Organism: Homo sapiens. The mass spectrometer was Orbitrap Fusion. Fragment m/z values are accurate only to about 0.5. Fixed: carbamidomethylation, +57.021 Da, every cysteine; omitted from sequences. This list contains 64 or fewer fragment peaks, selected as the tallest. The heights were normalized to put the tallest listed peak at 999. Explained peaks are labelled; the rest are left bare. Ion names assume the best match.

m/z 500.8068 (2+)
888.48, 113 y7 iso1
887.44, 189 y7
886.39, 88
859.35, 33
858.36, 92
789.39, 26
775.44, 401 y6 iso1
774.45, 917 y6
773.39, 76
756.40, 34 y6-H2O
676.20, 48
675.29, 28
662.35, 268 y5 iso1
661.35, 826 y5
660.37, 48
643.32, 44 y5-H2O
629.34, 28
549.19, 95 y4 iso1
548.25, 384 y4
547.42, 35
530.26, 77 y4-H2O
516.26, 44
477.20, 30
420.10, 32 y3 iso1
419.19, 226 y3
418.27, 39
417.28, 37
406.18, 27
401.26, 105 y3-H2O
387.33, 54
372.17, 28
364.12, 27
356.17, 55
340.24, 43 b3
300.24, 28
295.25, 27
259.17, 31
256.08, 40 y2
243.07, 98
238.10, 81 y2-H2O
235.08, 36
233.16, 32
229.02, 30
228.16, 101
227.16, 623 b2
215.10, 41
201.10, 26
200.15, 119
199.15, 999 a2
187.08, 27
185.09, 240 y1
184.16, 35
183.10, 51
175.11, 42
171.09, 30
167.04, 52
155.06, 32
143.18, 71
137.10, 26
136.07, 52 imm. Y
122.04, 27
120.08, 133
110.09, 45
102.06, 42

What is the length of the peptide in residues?
8 residues.

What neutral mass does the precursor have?
First m/z − 1.00728, then × 2: 999.599 Da.

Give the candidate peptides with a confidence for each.
1. LLILEYAR[Label:13C(6)15N(4)]	very strong, 99%

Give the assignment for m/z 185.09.
The identity of the m/z 185.09 peak is y1: the last residue (R), charge 1+.

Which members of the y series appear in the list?
y1, y2, y3, y4, y5, y6 and y7.

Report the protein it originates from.
Nardilysin (NRDC, O43847), residues 818 to 825.